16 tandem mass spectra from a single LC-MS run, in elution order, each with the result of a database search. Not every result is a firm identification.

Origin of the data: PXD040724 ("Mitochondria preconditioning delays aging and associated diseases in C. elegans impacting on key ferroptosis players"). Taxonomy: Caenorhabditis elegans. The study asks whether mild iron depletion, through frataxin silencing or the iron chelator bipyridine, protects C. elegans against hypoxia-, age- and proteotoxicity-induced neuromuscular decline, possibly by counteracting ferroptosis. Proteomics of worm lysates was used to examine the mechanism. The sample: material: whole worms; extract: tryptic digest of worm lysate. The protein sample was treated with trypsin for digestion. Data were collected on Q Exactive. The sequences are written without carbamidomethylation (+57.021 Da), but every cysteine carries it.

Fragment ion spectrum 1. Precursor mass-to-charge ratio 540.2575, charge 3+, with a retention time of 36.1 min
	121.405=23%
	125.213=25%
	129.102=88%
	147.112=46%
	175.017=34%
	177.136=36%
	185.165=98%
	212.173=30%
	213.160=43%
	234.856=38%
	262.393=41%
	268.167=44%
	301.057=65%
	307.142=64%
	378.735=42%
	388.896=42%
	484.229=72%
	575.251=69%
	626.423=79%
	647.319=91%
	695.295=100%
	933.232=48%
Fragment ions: 129.102 [y1-H2O] | 147.112 [y1] | 185.165 [a2] | 213.160 [b2] | 307.142 [y2] | 575.251 [y10++] | 647.319 [y5] | 695.295 [y12-NH3++]
Best candidate: VIQELCGGDPDKCK
P(correct): 0.90
Modified residues: only the fixed ones
Monoisotopic mass: 1617.7491 Da

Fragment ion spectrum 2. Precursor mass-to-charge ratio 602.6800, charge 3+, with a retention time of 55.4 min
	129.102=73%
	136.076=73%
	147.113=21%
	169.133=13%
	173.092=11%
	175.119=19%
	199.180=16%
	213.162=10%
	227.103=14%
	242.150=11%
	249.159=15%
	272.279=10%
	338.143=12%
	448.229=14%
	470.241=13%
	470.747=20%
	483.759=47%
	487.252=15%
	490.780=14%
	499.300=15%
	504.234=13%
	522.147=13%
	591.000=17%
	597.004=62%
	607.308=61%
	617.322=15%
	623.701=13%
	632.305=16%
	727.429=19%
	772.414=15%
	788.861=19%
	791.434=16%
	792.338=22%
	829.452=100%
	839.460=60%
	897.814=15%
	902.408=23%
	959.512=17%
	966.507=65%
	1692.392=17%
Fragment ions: 175.119 [y1] | 483.759 [y9++] | 597.004 [p-NH3+++] | 727.429 [b7] | 829.452 [y8] | 839.460 [y16++] | 966.507 [y9]
Best candidate: KPTSISLIHGATNTPIR
P(correct): 0.90
Modified residues: none
Monoisotopic mass: 1805.0159 Da

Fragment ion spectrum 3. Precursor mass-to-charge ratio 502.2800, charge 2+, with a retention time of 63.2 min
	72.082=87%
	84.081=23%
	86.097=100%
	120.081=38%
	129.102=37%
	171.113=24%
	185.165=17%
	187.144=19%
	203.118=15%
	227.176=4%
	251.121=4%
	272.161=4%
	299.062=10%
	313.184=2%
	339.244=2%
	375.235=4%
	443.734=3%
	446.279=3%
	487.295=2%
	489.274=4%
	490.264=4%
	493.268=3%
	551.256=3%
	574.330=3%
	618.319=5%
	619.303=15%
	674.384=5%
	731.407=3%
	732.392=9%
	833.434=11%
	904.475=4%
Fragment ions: 72.082 [imm(V)] | 86.097 [imm(L/I)] | 171.113 [b2] | 272.161 [b3] | 375.235 [y3] | 443.734 [y8-H2O++] | 490.264 [y4] | 493.268 [p-H2O++] | 619.303 [y5] | 732.392 [y6] | 833.434 [y7] | 904.475 [y8]
Best candidate: VATLEDLSR
P(correct): 0.90
Modified residues: none
Monoisotopic mass: 1002.5346 Da

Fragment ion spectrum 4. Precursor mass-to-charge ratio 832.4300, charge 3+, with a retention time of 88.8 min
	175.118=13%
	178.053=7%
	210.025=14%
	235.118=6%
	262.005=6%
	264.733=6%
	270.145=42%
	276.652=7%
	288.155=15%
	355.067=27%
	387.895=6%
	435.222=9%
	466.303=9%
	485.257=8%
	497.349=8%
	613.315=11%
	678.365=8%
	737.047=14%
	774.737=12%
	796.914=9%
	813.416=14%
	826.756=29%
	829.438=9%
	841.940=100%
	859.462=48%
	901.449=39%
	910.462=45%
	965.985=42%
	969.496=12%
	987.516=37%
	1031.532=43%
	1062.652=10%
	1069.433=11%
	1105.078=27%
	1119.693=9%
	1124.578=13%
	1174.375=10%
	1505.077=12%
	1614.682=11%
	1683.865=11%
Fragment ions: 175.118 [y1] | 235.118 [HP internal] | 270.145 [b3-H2O] | 288.155 [b3] | 435.222 [b4] | 485.257 [y8-H2O++] | 613.315 [y10++] | 813.416 [b7] | 826.756 [p-NH3+++] | 841.940 [y14++] | 859.462 [y7] | 901.449 [y15-H2O++] | 965.985 [y16-NH3++] | 969.496 [y8-H2O] | 987.516 [y8] | 1124.578 [y9]
Best candidate: SSLFLQHPVFNTHQSEQQLVR
P(correct): 0.90
Modified residues: none
Monoisotopic mass: 2494.2717 Da

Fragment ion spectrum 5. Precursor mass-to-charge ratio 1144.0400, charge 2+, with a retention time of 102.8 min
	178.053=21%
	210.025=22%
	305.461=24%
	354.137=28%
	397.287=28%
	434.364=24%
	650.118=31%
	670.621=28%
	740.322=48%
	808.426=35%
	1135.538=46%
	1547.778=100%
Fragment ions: 354.137 [b3] | 740.322 [b6] | 808.426 [y6] | 1135.538 [p-NH3++] | 1547.778 [y13]
Best candidate: [+42.0106]-SSHKEEPLEADVDQLTQYR
P(correct): 0.60
Competing matches: other (prob. 0.40)

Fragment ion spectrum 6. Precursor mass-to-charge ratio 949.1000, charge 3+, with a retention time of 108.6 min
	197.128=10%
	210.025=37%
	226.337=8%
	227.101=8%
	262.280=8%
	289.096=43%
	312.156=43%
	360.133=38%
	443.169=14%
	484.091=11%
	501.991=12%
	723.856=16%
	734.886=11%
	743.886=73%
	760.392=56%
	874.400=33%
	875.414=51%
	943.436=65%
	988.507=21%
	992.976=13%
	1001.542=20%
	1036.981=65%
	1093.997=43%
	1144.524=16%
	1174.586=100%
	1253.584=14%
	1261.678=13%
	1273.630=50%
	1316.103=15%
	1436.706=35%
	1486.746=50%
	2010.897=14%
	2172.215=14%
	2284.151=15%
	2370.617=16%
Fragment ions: 723.856 [y11++] | 874.400 [y14++] | 943.436 [p-NH3+++] | 1036.981 [y17++] | 1093.997 [y18++] | 1144.524 [y19++]
Best candidate: QSSGPTTNPLDGEDVEIEQDLECRR
P(correct): 0.60
Competing matches: other (prob. 0.40)
Looks chimeric with: CQATYVWIDGTGEQLR, 2+, precursor 948.95. Ions: 289.096 [b2] | 360.133 [b3] | 760.392 [y7] | 988.507 [y9] | 1174.586 [y10]

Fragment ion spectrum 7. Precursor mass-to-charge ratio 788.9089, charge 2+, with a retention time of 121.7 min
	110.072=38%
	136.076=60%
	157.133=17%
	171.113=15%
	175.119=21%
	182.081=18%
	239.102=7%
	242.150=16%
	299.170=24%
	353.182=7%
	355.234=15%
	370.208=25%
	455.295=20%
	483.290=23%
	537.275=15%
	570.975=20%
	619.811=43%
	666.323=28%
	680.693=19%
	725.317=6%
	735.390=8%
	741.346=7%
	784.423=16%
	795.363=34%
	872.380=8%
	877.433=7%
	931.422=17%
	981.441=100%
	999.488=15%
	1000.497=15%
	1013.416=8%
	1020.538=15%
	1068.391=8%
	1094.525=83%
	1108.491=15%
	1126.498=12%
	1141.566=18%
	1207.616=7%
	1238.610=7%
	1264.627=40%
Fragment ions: 136.076 [imm(Y)] | 157.133 [a2] | 171.113 [GL internal] | 175.119 [y1] | 242.150 [LQ internal] | 299.170 [LQG internal] | 353.182 [b4-NH3] | 370.208 [b4] | 455.295 [a5] | 483.290 [b5] | 537.275 [y4] | 666.323 [y5] | 795.363 [y6] | 981.441 [y7] | 1094.525 [y8] | 1207.616 [y9] | 1264.627 [y10]
Best candidate: ALQGLIWEEAYQR
P(correct): 0.99
Modified residues: none
Monoisotopic mass: 1575.8045 Da

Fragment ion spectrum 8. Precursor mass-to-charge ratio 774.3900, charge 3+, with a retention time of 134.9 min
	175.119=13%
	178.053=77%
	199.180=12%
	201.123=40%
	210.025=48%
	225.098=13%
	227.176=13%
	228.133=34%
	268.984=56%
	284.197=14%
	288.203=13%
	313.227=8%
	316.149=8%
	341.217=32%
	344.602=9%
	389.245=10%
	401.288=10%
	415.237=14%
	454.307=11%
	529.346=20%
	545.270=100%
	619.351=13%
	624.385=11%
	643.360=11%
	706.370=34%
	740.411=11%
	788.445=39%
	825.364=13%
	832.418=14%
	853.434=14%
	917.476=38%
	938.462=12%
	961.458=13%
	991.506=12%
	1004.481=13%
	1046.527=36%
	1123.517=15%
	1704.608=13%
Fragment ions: 175.119 [y1] | 199.180 [a2] | 227.176 [b2] | 284.197 [b3] | 288.203 [y2] | 401.288 [y3] | 706.370 [b14++] | 853.434 [y7]
Best candidate: ILGNGDSARDDLIAGM[+15.9949]SSMILR
P(correct): 0.80
Competing matches: ILGNGDSARDDLIAGMSSM[+15.9949]ILR (prob. 0.10)
Positional isomers that this scan does not fully resolve.
Looks chimeric with: IINLAQDSGFSQEECVQLLR, 3+, precursor 774.06. Ions: 341.217 [b3] | 454.307 [b4] | 529.346 [y4] | 788.445 [y6] | 1046.527 [y8]

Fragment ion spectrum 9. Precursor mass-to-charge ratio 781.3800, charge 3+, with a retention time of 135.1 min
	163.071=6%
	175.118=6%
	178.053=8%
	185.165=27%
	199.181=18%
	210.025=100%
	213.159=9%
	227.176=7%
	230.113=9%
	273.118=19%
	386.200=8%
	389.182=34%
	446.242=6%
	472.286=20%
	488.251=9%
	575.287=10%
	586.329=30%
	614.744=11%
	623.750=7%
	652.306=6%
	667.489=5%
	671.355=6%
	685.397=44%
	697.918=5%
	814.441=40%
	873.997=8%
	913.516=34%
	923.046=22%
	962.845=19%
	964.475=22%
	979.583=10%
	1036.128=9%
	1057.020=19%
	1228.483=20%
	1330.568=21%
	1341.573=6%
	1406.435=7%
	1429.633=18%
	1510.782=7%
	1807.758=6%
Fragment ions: 175.118 [y1] | 472.286 [y4] | 586.329 [y5] | 685.397 [y6] | 814.441 [y7] | 1330.568 [b11] | 1429.633 [b12]
Best candidate: AFLDYHGFSYEVVEVNPVTR
P(correct): 0.90
Modified residues: none
Monoisotopic mass: 2341.1379 Da

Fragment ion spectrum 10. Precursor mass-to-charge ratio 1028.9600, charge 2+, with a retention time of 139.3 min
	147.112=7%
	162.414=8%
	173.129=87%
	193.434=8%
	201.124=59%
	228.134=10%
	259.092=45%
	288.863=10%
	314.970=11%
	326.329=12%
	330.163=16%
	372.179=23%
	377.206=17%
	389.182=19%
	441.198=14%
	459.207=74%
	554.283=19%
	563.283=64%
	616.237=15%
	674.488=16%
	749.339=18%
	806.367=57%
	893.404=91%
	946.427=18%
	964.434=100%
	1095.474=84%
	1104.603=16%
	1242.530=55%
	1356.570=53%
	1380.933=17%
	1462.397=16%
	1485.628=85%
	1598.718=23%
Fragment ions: 147.112 [y1] | 173.129 [a2] | 201.124 [b2] | 259.092 [EE internal] | 330.163 [b3] | 377.206 [y3] | 441.198 [b4-H2O] | 459.207 [b4] | 554.283 [b5-H2O] | 563.283 [y4] | 749.339 [y6] | 806.367 [y7] | 893.404 [y8] | 946.427 [y9-H2O] | 964.434 [y9] | 1095.474 [y10] | 1242.530 [y11] | 1356.570 [y12] | 1485.628 [y13] | 1598.718 [y14]
Best candidate: TVEEIENFMASGGEWTEK
P(correct): 0.99
Modified residues: none
Monoisotopic mass: 2055.9095 Da

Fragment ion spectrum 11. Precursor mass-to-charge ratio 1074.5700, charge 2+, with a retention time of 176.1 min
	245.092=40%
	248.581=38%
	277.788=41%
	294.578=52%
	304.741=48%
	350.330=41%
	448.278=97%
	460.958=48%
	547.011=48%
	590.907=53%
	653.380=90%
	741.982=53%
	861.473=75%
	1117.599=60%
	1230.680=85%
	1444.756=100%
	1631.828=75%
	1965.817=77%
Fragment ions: 448.278 [y4] | 861.473 [y8] | 1230.680 [y11] | 1444.756 [y13]
Best candidate: VFLSAWDVQQIDQAVTSLK
P(correct): 0.60
Competing matches: other (prob. 0.40)

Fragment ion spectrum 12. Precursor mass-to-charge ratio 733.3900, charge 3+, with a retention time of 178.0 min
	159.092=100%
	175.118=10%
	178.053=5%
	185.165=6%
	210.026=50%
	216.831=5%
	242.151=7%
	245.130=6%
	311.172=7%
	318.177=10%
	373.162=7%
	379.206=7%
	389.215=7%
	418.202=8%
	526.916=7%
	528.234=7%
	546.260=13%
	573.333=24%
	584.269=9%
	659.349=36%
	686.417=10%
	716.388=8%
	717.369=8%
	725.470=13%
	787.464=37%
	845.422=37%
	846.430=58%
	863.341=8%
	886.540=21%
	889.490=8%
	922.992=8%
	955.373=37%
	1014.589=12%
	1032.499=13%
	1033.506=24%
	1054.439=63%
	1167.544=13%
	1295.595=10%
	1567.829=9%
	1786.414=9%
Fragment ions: 242.151 [IAG internal] | 318.177 [y3] | 389.215 [y4] | 573.333 [y6] | 584.269 [b10-NH3++] | 686.417 [y7] | 787.464 [y8] | 886.540 [y9] | 955.373 [b8-NH3] | 1014.589 [y10] | 1054.439 [b9-NH3]
Best candidate: CLNTHMSQVLQVTLAIAGNK
P(correct): 0.90
Modified residues: only the fixed ones
Monoisotopic mass: 2197.1347 Da

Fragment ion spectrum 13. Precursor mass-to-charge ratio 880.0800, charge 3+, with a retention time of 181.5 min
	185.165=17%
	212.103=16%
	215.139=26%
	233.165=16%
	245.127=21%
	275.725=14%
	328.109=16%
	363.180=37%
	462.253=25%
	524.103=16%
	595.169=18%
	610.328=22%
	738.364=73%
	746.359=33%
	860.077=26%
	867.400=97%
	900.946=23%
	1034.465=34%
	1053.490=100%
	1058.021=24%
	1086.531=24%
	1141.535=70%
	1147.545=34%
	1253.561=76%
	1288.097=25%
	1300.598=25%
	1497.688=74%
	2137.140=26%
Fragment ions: 185.165 [a2] | 245.127 [PF internal] | 363.180 [y3] | 462.253 [y4] | 738.364 [y6] | 867.400 [y7] | 1053.490 [y8] | 1141.535 [b10] | 1253.561 [y10] | 1497.688 [y12]
Best candidate: LVTYYNSSNVPFAEWEEFVGMR
P(correct): 0.90
Modified residues: none
Monoisotopic mass: 2637.2210 Da

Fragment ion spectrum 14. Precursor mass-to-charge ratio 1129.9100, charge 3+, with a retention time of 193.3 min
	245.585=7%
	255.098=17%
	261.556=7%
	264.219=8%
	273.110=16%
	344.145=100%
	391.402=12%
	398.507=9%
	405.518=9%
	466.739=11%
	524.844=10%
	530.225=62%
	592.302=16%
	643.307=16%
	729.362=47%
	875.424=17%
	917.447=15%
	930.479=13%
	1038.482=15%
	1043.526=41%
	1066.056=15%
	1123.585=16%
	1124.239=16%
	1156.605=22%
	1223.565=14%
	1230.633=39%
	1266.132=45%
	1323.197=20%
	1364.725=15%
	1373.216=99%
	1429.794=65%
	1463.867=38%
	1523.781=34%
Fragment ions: 255.098 [b2-H2O] | 273.110 [b2] | 344.145 [b3] | 530.225 [b4] | 592.302 [y6] | 643.307 [b5] | 729.362 [y7] | 917.447 [b16++] | 1043.526 [y10] | 1124.239 [p-NH3+++] | 1156.605 [y11] | 1230.633 [y23++] | 1373.216 [y26++]
Best candidate: [+42.0106]-TEAWITLATNDRYAQGALTLLNSLHASGTTR
P(correct): 0.90
Modified residues: acetylation on the N-terminus
Monoisotopic mass: 3386.7219 Da

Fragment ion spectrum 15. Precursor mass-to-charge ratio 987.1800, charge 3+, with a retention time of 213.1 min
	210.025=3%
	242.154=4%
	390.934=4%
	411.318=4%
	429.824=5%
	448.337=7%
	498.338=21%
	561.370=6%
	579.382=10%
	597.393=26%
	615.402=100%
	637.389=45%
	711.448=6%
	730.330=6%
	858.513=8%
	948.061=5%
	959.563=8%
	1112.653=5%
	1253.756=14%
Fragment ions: 498.338 [y4] | 711.448 [y6] | 730.330 [b12++] | 858.513 [y7] | 959.563 [y8]
Best candidate: DLNGFYVDRYSELLSDITFNVPILR
P(correct): 0.60
Competing matches: other (prob. 0.40)

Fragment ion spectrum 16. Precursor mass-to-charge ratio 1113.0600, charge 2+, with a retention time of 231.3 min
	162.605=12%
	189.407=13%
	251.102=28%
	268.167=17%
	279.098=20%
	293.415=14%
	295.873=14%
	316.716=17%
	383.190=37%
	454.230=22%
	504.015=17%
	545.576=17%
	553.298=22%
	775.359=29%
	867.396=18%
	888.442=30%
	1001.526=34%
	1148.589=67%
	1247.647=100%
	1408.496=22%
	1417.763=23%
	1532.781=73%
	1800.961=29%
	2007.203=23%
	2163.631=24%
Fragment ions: 251.102 [a2] | 268.167 [PAV internal] | 279.098 [b2] | 383.190 [PAVD internal] | 454.230 [PAVDA internal] | 553.298 [PAVDAV internal] | 775.359 [y7] | 888.442 [y8] | 1001.526 [y9] | 1148.589 [y10] | 1247.647 [y11] | 1417.763 [y13] | 1532.781 [y14]
Best candidate: DYFPAVDAVVFLIDVADAER
P(correct): 0.90
Modified residues: none
Monoisotopic mass: 2224.1052 Da